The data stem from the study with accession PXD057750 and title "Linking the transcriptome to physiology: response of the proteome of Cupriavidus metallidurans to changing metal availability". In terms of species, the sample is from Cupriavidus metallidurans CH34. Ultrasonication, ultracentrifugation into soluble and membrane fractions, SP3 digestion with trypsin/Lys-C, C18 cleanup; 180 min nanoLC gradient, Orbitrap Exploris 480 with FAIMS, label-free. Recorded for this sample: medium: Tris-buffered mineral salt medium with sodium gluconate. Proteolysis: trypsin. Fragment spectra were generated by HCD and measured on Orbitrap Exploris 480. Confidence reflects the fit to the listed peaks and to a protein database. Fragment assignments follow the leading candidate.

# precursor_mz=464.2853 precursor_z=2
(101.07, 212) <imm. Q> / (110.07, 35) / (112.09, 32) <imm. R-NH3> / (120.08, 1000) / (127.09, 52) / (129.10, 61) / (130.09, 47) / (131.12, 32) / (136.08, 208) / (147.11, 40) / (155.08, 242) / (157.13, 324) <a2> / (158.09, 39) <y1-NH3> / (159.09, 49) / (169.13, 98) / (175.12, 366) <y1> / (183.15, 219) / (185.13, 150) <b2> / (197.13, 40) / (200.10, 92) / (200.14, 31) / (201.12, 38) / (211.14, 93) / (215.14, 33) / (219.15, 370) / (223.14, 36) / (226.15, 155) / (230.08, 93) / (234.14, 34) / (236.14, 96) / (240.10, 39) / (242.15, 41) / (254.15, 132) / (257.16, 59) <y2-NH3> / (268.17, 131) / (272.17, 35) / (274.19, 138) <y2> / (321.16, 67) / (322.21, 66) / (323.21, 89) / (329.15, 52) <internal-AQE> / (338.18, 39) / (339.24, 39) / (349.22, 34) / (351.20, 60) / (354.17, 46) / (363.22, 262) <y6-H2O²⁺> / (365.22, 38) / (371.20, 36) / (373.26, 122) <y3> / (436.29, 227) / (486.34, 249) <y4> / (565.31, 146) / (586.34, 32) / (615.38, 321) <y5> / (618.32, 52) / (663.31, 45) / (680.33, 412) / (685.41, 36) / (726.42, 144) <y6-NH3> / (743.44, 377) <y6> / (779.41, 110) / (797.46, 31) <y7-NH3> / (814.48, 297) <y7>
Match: LAQELVVR [99%]
Elemental formula: C41H74N12O12 | Calculated monoisotopic mass: 926.5549 Da | Matched intensity: 38% | Cleavages seen: 7 of 7 | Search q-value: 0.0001 | Species: Cupriavidus metallidurans | Observed mass: 926.556 Da | Order not shown by the fragments: none